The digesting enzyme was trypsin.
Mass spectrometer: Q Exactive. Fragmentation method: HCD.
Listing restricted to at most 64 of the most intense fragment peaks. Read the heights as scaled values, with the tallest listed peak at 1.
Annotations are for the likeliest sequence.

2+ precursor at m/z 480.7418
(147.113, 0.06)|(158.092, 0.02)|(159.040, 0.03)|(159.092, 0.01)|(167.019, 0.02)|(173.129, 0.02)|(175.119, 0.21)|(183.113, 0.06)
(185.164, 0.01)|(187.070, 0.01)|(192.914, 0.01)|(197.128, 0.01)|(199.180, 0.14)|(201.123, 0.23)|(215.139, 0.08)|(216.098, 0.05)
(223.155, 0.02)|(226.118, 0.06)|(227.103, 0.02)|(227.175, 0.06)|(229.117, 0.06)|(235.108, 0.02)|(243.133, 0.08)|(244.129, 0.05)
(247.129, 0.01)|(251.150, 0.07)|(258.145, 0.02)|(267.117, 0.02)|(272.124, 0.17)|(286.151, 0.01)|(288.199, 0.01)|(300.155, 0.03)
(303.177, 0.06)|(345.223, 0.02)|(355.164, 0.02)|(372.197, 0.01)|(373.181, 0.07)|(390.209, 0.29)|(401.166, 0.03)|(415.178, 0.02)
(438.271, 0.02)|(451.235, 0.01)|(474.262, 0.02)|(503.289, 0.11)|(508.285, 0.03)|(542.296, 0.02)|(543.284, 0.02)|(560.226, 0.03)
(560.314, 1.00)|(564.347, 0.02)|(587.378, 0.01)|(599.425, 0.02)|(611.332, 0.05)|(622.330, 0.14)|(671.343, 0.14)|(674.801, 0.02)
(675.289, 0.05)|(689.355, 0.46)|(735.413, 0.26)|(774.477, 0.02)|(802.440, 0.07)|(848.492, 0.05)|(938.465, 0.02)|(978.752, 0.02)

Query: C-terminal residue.
R, that is, arginine.

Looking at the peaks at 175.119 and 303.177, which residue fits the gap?
For a gap of 128.058, the match is glutamine (Q), with residue mass 128.059.

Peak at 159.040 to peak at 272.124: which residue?
The spacing of 113.084 matches leucine or isoleucine (L/I), whose residue mass is 113.084.

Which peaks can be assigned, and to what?
175.119 (y1 +R) | 303.177 (y2 +Q) | 390.209 (y3 +S) | 503.289 (y4 +L) | 560.314 (y5 +G) | 689.355 (y6 +E) | 802.440 (y7 +L) | 159.040 (b1 +[Carbamyl]-D) | 272.124 (b2 +L) | 401.166 (b3 +E) | 158.092 (y1-NH3) | 286.151 (y2-NH3) | 372.197 (y3-H2O) | 373.181 (y3-NH3) | 543.284 (y5-NH3) | 671.343 (y6-H2O) | 244.129 (a2) | 173.129 (int. LS-CO) | 183.113 (int. LS-H2O) | 187.070 (int. EG) | 201.123 (int. LS) | 215.139 (int. LE-CO) | 216.098 (int. SQ) | 243.133 (int. LE) | 258.145 (int. GLS) | 300.155 (int. LEG)

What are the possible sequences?
[Carbamyl]-DLEGLSQR
Chance of being right: 0.90